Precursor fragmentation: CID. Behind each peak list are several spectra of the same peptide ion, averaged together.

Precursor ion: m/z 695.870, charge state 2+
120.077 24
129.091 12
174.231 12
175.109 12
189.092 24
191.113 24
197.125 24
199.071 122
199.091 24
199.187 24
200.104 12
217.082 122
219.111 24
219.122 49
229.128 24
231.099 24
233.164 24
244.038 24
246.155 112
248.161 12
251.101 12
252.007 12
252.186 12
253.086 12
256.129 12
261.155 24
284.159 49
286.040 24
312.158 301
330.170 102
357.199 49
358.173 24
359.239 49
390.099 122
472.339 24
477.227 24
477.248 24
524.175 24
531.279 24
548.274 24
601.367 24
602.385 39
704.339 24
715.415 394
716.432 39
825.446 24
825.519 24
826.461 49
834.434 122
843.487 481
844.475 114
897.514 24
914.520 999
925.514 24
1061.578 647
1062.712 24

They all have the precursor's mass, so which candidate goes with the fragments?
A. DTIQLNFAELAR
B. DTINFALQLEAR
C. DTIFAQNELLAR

DTIFAQNELLAR, option C. Matched b and y ions stand at 6 for A, 5 for B and 13 for C.

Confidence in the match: almost certain
Annotation: 189.092 a2; 199.071 b2-H2O; 200.104 AQ internal; 217.082 b2; 219.111 FA internal; 229.128 y2-NH3; 246.155 y2; 312.158 b3-H2O; 330.170 b3; 359.239 y3; 472.339 y4; 477.227 b4; 531.279 y9++; 548.274 b5; 601.367 y5; 715.415 y6; 825.446 y7-H2O; 826.461 y7-NH3; 843.487 y7; 897.514 y8-NH3; 914.520 y8; 1061.578 y9